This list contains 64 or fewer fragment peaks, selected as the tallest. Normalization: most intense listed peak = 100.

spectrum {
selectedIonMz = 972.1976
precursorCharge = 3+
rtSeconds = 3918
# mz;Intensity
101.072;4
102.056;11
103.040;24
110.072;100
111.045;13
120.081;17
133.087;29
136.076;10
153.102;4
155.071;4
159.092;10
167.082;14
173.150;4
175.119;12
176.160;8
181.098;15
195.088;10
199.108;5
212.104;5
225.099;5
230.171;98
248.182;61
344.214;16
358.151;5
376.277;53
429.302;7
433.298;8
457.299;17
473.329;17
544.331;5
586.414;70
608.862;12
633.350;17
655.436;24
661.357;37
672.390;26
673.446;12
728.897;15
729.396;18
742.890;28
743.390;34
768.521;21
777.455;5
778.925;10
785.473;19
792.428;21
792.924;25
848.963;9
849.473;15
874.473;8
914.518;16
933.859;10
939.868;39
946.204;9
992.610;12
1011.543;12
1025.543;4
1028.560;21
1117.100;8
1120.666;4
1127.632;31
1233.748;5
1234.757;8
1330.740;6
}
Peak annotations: 376.28 is y_1; 586.41 is y_3; 344.21 is b_1; 457.30 is b_2; 544.33 is b_3; 672.39 is b_4; 785.47 is b_5; 914.52 is b_6; 1028.56 is b_7; 1127.63 is b_8; 661.36 is b_10^2; 742.89 is b_11^2; 792.43 is b_12^2; 848.96 is b_13^2; 655.44 is y_4-98; 768.52 is y_5-98; 849.47 is y_5-17; 992.61 is y_7-98; 1120.67 is y_8-98; 1233.75 is y_9-98; 1011.54 is b_7-17; 429.30 is a_2; 195.09 is internal HG; 225.10 is internal SH; 358.15 is internal HGY; 101.07 is Q immonium; 102.06 is E immonium; 110.07 is H immonium; 136.08 is Y immonium; 230.17 is cleaved tag; 743.39 is b_11^2 isotope; 792.92 is b_12^2 isotope
Sequences that fit: {"(tmt)-NLSQIENVHGYVLQSHIS(ph)PLK(tmt)": "90%", "(tmt)-NLSQIENVHGYVLQS(ph)HISPLK(tmt)": "5%"}
Precursor mass error: +6.5 ppm | Share of listed intensity explained: 64% | Backbone bonds with an ion: 14 of 20 | From protein: Disks large homolog 2 (Dlg2, Q91XM9) | Position in protein: 48-68 | Measured neutral mass: 2913.571 Da | Residues whose order the peaks leave open: H9-G10, Q14-S18, P19-L20

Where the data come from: Biological source: Mus musculus. Sample details: method: TMT labelled, phosphopeptide enrichment, LC-MS/MS. Enzyme used for proteolysis: trypsin. MS2 fragmentation method: HCD.